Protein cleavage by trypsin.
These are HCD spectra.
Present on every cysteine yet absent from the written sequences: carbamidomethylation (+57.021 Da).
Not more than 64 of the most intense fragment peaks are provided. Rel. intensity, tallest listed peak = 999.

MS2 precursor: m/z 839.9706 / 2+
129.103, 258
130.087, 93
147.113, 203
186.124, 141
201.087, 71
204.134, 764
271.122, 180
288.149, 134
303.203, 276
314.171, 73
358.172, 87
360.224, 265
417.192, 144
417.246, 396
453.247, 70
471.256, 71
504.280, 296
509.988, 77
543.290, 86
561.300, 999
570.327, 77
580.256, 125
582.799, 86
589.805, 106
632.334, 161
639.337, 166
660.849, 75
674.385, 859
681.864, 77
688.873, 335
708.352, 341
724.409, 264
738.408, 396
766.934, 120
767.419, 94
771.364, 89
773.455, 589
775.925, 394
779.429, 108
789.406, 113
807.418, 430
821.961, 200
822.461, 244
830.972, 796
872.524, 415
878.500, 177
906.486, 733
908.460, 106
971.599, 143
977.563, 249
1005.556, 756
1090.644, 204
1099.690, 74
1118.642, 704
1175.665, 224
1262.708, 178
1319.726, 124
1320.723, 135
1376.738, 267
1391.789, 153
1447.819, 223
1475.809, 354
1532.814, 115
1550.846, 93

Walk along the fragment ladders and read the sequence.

The precursor appears at m/z 839.9706 with charge 2+; its neutral mass is 1677.927 Da.

The y ladder begins at 19.018 (water plus a proton) and is read from the C-terminus:
y1 147.113: +128.095 = K
y2 204.134: +57.021 = G
y3 303.203: +99.069 = V
y4 360.224: +57.021 = G
y5 417.246: +57.022 = G
y6 504.280: +87.034 = S
y7 561.300: +57.020 = G
y8 674.385: +113.085 = L/I
y9 773.455: +99.070 = V
y10 872.524: +99.069 = V
y11 971.599: +99.075 = V
y12 1099.690: +128.091 = K
y14 1391.789: +292.099 = a gap that may be E + Y (this step gives no order)
From: last y ion; to: whole peptide (MH+); difference: 287.14 = a gap that may be M + R, or T + W (this step gives no order)

Starting from a proton (1.007), the b series reads from the N-terminus:
b2 288.149: +287.142 = a gap that may be M + R, or T + W (this step gives no order)
b3 417.192: +129.043 = E
b4 580.256: +163.064 = Y
b5 708.352: +128.096 = K
b6 807.418: +99.066 = V
b7 906.486: +99.068 = V
b8 1005.556: +99.070 = V
b9 1118.642: +113.086 = L/I
b10 1175.665: +57.023 = G
b11 1262.708: +87.043 = S
b12 1319.726: +57.018 = G
b13 1376.738: +57.012 = G
b14 1475.809: +99.071 = V
b15 1532.814: +57.005 = G
From the last b ion to the whole peptide (MH+, less water): 128.11 = K

Partial sequence: {287.142}EYKVVVLGSGGVGK. Each L may be isoleucine.

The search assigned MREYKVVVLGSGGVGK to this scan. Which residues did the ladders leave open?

287.142: MR, 287.142 by calculation
Peptide mass: 1677.924 Da (calculated).

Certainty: 0.99
Annotated peaks:
mz,ion
129.103,y1-H2O
130.087,y1-NH3
147.113,y1
186.124,y2-H2O
204.134,y2
271.122,b2-NH3
288.149,b2
303.203,y3
360.224,y4
417.192,b3
417.246,y5
504.280,y6
543.290,y7-H2O
561.300,y7
580.256,b4
674.385,y8
688.873,b13++
708.352,b5
738.408,b14++
773.455,y9
779.429,a6
789.406,b6-H2O
807.418,b6
830.972,p-H2O++
872.524,y10
906.486,b7
971.599,y11
977.563,a8
1005.556,b8
1090.644,a9
1099.690,y12
1118.642,b9
1175.665,b10
1262.708,b11
1319.726,b12
1320.723,b12 iso1
1376.738,b13
1391.789,y14
1447.819,a14
1475.809,b14
1532.814,b15